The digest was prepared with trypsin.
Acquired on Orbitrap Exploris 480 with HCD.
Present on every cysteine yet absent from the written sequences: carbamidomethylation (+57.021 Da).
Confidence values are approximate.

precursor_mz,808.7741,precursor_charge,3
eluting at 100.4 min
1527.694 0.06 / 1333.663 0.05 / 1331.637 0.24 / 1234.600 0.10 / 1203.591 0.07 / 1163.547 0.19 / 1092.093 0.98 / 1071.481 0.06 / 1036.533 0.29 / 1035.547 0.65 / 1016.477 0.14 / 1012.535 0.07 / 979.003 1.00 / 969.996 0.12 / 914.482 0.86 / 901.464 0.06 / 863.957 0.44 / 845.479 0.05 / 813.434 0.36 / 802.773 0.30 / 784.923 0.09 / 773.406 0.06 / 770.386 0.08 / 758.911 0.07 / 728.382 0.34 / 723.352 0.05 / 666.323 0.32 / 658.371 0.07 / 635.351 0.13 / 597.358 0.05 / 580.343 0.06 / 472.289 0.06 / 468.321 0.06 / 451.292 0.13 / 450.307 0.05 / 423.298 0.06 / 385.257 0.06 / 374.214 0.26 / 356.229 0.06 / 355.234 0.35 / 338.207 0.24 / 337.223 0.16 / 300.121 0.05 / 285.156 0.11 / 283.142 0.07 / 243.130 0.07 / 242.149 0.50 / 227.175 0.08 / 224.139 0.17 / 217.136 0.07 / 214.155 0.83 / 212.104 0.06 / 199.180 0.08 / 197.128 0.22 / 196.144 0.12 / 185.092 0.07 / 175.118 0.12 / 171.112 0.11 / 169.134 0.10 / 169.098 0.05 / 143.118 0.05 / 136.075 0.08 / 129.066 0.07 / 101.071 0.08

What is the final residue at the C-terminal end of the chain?
R (arginine).

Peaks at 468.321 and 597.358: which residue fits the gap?
Spacing 129.037 -> glutamate (E), residue mass 129.043.

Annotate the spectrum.
m/z 979.003: y18++
m/z 1092.093: y20++
m/z 914.482: y17++
m/z 214.155: a2+
m/z 1035.547: y19++
m/z 242.149: b2+
m/z 863.957: y16++
m/z 813.434: y15++
m/z 355.234: b3+
m/z 728.382: y13++
m/z 802.773: prec-H2O+++
m/z 374.214: y3+
m/z 338.207: b3-NH3+
m/z 224.139: b2-H2O+
m/z 337.223: b3-H2O+
m/z 451.292: b4-NH3+
m/z 635.351: y11++
m/z 969.996: y18-H2O++
m/z 175.118: y1+
m/z 784.923: y14++
m/z 101.071: a1+
m/z 227.175: int. IL
m/z 199.180: int. IL-CO
m/z 1012.535: y9+
m/z 468.321: b4+
m/z 450.307: b4-H2O+
m/z 597.358: b5+

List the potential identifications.
1. QILLETTGLGETRPEAIIDAQR, 0.99
Further peaks fit a co-eluting peptide: VANPAFDQDWSPLR [z=2] - b2+ 171.112, b3+ 285.156, y3+ 385.257, y4+ 472.289, y5+ 658.371, y8+ 1016.477, y9+ 1163.547, y11+ 1331.637